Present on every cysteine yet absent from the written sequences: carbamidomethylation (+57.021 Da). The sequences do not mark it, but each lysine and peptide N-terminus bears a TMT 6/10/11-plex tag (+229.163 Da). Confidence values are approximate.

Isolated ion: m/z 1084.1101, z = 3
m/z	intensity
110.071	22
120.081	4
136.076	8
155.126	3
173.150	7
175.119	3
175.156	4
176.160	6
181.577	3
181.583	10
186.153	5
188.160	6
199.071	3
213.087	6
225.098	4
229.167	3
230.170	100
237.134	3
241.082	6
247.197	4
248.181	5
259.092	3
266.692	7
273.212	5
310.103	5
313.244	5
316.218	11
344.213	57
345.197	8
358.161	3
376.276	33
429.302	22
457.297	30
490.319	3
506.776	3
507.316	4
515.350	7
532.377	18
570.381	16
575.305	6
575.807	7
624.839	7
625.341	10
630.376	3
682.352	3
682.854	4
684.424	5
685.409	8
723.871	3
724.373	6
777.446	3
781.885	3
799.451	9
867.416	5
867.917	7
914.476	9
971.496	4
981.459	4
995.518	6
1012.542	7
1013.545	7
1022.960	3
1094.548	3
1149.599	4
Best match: NILNDDGS[Phospho]S[Phospho]DGNDT[Phospho]DVHSMFDRK
Confidence in the match: 90%
Not ruled out: none
Chemical formula: C118[13C]8H201N34[15N]2O56P3S
Theoretical neutral mass: 3249.3130 Da
Mass error: -1.4 ppm
Bond coverage: 13 of 22
Taxon: Plasmodium falciparum
Observed mass: 3249.308 Da
Residues the ladder does not order: S8-T14, S18-D21
Fragment matches: {"376.276": "y1", "532.377": "y2", "266.692": "y2^2+", "1012.542": "y6", "506.776": "y6^2+", "1149.599": "y7", "575.305": "y7^2+", "624.839": "y8^2+", "682.352": "y9^2+", "344.213": "b1", "457.297": "b2", "570.381": "b3", "684.424": "b4", "799.451": "b5", "914.476": "b6", "971.496": "b7", "515.350": "y2-NH3", "630.376": "y3-NH3", "777.446": "y4-NH3", "995.518": "y6-NH3", "723.871": "y10-H3PO4^2+", "316.218": "a1", "429.302": "a2", "225.098": "internal-HS", "237.134": "internal-VH", "110.071": "immonium H", "120.081": "immonium F", "230.170": "cleaved tag", "575.807": "y7^2+ M+1", "625.341": "y8^2+ M+1", "682.854": "y9^2+ M+1", "1013.545": "y6 M+1"}

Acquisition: The sample derives from Plasmodium falciparum 3D7. Sample conditions: strain: 3D7 DiCre PP7-HA:loxP; material: schizonts (saponin-lysed parasite pellet); medium: RPMI 1640 with Albumax II in human erythrocytes; extract: SMOAC phosphopeptide enrichment, basic reversed-phase fractionation; tmt channels: vehicle (DMSO) vs rapamycin-induced PP7 disruption, 5 each; fraction: fraction 4. Cleavage enzyme: trypsin. Peptides were fragmented with HCD and the spectra were recorded on Orbitrap Eclipse.